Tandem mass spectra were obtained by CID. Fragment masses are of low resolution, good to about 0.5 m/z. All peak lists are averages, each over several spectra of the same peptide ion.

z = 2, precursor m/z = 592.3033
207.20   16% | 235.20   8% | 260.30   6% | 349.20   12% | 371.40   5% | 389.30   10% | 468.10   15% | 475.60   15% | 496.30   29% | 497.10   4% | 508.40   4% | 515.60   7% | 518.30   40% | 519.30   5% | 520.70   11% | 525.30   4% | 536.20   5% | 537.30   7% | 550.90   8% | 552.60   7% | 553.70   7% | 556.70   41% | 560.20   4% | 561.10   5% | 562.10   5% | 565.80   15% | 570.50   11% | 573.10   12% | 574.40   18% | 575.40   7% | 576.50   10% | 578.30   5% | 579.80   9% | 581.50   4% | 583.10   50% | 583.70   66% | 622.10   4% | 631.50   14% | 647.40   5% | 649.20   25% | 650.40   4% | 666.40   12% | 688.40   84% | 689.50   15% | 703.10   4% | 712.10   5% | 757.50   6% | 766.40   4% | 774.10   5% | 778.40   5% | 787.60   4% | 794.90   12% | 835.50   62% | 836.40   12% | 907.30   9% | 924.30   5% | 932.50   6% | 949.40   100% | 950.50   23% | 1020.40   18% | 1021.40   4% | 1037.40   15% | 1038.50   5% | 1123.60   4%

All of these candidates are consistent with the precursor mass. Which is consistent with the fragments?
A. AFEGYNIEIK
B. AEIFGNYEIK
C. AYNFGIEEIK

C. The b and y ion matches total 7 for A, 9 for B and 17 for C.

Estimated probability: 0.99
What each peak is:
mz,ion
949.40,y8+
688.40,y6+
583.70,p-H2O++
835.50,y7+
556.70,y9++
518.30,y4+
496.30,b4+
649.20,b6-NH3+
950.50,y8+ isotope
1020.40,b9-NH3+
207.20,a2+
1037.40,b9+
689.50,y6+ isotope
475.60,y8++
631.50,y5+
349.20,b3+
836.40,y7+ isotope
666.40,b6+
389.30,y3+
907.30,b8-NH3+
235.20,b2+
260.30,y2+
932.50,y8-NH3+
778.40,b7-NH3+
924.30,b8+
536.20,b5-NH3+
519.30,y4+ isotope
1038.50,b9+ isotope
371.40,y3-H2O+
1021.40,b9-NH3+ isotope
525.30,a5+
497.10,b4+ isotope